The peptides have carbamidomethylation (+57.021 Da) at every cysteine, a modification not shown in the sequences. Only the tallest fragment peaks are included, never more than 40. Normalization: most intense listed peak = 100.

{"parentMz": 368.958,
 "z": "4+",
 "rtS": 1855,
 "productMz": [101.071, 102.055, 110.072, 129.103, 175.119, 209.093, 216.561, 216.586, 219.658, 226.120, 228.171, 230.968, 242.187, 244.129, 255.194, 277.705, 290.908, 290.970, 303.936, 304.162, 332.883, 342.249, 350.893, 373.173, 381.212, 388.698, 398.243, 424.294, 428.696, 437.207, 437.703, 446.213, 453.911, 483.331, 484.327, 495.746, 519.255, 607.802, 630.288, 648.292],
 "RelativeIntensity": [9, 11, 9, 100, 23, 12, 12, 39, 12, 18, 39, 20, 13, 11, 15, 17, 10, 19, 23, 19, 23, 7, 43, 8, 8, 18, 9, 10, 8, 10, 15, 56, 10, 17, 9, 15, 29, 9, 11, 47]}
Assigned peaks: 175.12 y1, 304.16 y2, 519.26 y4, 648.29 y5, 388.70 y6++, 446.21 y7++, 495.75 y8++, 453.91 y11+++, 242.19 b2, 483.33 b4, 630.29 y5-H2O, 437.21 y7-H2O++, 437.70 y7-NH3++, 607.80 y10-NH3++, 342.25 a3, 373.17 internal DKE, 101.07 immonium Q, 102.06 immonium E
Match: LKQLVDKETNER
Confidence in the match: 0.99
PTMs: none | Chemical formula: C62H109N19O22 | Explained intensity: 41% | Source protein: Desmoplakin (Dsp, E9Q557) | Residues: 1498-1509 | Measured neutral mass: 1471.803 Da | Stretches of unproven order: Q3-L4, T9-N10

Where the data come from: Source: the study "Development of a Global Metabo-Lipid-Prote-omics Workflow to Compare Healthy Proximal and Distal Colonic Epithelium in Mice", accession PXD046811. Sample from Mus musculus. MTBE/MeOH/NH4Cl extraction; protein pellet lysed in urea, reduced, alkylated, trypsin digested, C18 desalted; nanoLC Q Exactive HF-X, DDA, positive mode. The sample: genotype: wild type; health: healthy. Digest: trypsin. MS instrument: Q Exactive HF-X | fragmentation: HCD.